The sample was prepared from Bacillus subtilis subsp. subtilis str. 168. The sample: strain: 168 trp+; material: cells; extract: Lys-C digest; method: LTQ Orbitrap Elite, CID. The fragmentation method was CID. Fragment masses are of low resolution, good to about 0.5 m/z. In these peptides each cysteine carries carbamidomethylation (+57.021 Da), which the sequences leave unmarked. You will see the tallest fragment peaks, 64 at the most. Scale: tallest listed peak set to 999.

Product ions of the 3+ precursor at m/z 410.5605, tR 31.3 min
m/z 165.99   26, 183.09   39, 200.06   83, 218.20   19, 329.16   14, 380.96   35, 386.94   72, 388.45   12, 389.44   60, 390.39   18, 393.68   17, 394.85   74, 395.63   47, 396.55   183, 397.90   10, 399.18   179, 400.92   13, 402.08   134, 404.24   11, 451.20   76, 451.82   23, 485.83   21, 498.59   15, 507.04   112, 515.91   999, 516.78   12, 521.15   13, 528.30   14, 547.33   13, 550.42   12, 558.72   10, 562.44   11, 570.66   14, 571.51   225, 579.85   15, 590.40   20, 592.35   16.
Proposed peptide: AQEIPVTGMRK - 0.98
Mass error: -0.1 ppm; Bonds covered: 4 of 10; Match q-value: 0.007; Taxon: Bacillus subtilis; Measured neutral mass: 1228.660 Da
Marked peaks:
183.09  b2-17
200.06  b2
394.85  y7^2
399.18  b8^2
451.20  y8^2
507.04  y9-18^2
515.91  y9^2